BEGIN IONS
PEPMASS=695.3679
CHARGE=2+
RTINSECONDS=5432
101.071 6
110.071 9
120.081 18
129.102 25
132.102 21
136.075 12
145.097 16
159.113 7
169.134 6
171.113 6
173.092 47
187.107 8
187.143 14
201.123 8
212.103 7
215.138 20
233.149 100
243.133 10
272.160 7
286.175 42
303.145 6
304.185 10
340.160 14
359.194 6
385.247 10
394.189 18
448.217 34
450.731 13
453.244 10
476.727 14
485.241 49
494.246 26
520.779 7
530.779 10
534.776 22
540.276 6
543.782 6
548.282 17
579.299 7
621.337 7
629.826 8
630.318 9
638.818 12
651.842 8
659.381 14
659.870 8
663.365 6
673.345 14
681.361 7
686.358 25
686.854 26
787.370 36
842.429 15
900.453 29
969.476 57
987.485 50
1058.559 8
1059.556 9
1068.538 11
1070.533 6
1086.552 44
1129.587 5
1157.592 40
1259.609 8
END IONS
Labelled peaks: 132.102 y1, 233.149 y2, 304.185 y3, 448.217 b4, 787.370 b7, 394.189 b7++, 900.453 b8, 450.731 b8++, 987.485 b9, 494.246 b9++, 1086.552 b10, 543.782 b10++, 1157.592 b11, 579.299 b11++, 629.826 b12++, 215.138 y2-H2O, 286.175 y3-H2O, 385.247 y4-H2O, 969.476 b9-H2O, 485.241 b9-H2O++, 1068.538 b10-H2O, 534.776 b10-H2O++, 1058.559 a10, 686.358 prec-H2O++, 686.854 prec-NH3++, 145.097 int AT-CO, 159.113 int SV-CO, 171.113 int VA, 173.092 int AT, 187.107 int SV, 201.123 int LS, 212.103 int PN, 272.160 int VAT, 340.160 int PNQ, 359.194 int SVAT, 453.244 int PNQL, 540.276 int PNQLS, 101.071 imm Q, 120.081 imm F, 1059.556 a10 iso1
Top candidate: KGFDPNQLSVATL (0.99)
Modified residues: none
Elemental formula: C62H100N16O20
Monoisotopic mass: 1388.7300 Da
Precursor mass error: -6.3 ppm
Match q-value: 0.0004
Protein match: Alkyldihydroxyacetonephosphate synthase, peroxisomal (AGPS, O00116)
Protein positions: 456-468
Precursor neutral mass: 1388.721 Da
Stretches of unproven order: K1-D4, P5-Q7

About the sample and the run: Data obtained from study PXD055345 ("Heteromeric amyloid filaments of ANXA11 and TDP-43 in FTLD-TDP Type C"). Sample origin: Homo sapiens. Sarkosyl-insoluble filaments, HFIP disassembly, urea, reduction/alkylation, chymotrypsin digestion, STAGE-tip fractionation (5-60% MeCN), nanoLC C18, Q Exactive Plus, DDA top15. Recorded for this sample: material: prefrontal cortex, sarkosyl-insoluble filament extract; clinical group: FTLD-TDP type C; extract: sarkosyl-insoluble, chymotrypsin digest; fraction: 5. Proteins were proteolysed with chymotrypsin. How were the spectra acquired? On Q Exactive Plus, using HCD.